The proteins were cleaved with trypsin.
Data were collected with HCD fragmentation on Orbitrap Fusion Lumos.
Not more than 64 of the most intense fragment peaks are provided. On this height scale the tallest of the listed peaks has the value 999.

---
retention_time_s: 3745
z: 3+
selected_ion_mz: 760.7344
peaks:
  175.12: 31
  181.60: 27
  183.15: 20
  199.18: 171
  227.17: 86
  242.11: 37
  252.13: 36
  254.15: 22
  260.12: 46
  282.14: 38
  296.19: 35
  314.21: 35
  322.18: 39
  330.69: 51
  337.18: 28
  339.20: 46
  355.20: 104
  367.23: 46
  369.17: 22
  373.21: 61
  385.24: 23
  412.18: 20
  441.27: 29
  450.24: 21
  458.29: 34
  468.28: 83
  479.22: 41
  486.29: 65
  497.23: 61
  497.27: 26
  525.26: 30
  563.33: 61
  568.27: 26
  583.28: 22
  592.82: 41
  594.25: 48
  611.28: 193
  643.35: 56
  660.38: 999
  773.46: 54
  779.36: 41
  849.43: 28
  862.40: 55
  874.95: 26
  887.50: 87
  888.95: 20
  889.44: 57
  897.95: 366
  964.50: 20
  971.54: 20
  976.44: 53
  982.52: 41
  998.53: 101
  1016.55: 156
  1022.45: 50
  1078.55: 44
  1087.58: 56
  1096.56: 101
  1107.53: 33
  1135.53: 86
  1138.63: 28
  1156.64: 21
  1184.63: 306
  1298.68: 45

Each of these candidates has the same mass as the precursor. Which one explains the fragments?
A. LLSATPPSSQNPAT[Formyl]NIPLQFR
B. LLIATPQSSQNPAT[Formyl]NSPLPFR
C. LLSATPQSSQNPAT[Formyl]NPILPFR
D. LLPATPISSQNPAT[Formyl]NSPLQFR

LLSATPPSSQNPAT[Formyl]NIPLQFR, labeled A.

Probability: 90%
Assignments: 175.12 = y1+; 199.18 = a2+; 227.17 = b2+; 242.11 = internal SAT-H2O; 260.12 = internal SAT; 282.14 = internal PPS; 296.19 = b3-H2O+; 314.21 = b3+; 322.18 = y2+; 330.69 = y5++; 339.20 = internal PLQ; 367.23 = b4-H2O+; 369.17 = internal PPSS; 373.21 = internal LSAT; 385.24 = b4+; 412.18 = internal NPAT[Formyl]; 450.24 = y3+; 458.29 = a5+; 468.28 = b5-H2O+; 486.29 = b5+; 497.23 = internal PPSSQ; 525.26 = internal PAT[Formyl]NI; 563.33 = y4+; 592.82 = y10++; 611.28 = internal PPSSQN; 643.35 = y5-NH3+; 660.38 = y5+; 773.46 = y6+; 849.43 = y15++; 887.50 = y7+; 888.95 = y16-H2O++; 889.44 = y16-NH3++; 897.95 = y16++; 964.50 = b10-H2O+; 982.52 = b10+; 998.53 = y8-H2O+; 1016.55 = y8+; 1078.55 = b11-H2O+; 1087.58 = y9+; 1096.56 = b11+; 1184.63 = y10+; 1298.68 = y11+